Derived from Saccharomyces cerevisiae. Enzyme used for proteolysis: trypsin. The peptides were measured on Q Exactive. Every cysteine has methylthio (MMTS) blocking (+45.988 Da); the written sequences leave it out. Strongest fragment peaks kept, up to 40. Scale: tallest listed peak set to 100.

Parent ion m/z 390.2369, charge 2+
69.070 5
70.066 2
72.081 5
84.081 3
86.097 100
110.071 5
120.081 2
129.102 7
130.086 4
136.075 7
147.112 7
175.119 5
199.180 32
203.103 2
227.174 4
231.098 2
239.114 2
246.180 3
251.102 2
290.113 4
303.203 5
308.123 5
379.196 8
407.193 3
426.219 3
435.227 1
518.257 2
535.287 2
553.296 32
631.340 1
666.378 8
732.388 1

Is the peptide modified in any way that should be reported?
No modification to report.

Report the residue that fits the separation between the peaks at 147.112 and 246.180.
It works out to 99.068, which fits valine (V) (residue mass 99.068).

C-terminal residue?
The residue is lysine (K).

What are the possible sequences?
IIYSGVK
Confidence in the match: very high, 98%

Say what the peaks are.
86.097 is immonium L/I, 553.296 is y5, 199.180 is a2, 666.378 is y6, 147.112 is y1, 129.102 is y1-18, 136.075 is immonium Y, 72.081 is immonium V, 303.203 is y3, 308.123 is internal YSG, 227.174 is b2, 290.113 is internal YSG-18, 130.086 is y1-17, 84.081 is immonium K-17, 246.180 is y2, 407.193 is internal YSGV, 251.102 is internal YS, 535.287 is y5-18

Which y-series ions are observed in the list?
y1, y2, y3, y5 and y6.

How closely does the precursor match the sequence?
Theory gives m/z 390.2367; the error is then +0.5 ppm.

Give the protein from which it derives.
Multisite-specific tRNA:(cytosine-C(5))-methyltransferase (NCL1, P38205), residues 520 to 526.